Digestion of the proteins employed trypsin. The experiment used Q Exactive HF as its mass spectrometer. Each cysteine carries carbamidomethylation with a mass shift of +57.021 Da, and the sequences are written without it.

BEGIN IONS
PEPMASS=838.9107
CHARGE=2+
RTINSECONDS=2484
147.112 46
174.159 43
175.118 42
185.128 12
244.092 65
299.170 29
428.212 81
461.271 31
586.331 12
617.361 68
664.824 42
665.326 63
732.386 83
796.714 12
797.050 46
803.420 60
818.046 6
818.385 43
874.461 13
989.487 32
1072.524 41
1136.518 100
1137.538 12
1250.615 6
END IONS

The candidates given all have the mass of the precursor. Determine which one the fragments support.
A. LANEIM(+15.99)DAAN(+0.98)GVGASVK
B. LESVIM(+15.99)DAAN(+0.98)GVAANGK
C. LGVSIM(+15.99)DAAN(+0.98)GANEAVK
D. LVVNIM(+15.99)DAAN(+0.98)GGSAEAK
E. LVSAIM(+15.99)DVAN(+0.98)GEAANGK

A. Totals of matched b and y ions: 11 for A, 1 for B, 1 for C, 1 for D and 1 for E.

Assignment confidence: 0.99
Interpreted peaks: y1 at 147.112, b2 at 185.128, int(NE) at 244.092, b3 at 299.170, b4 at 428.212, y5 at 461.271, y7 at 617.361, y8 at 732.386, y9 at 803.420, y10 at 874.461, y11 at 989.487, y12-CH4SO at 1072.524, y12 at 1136.518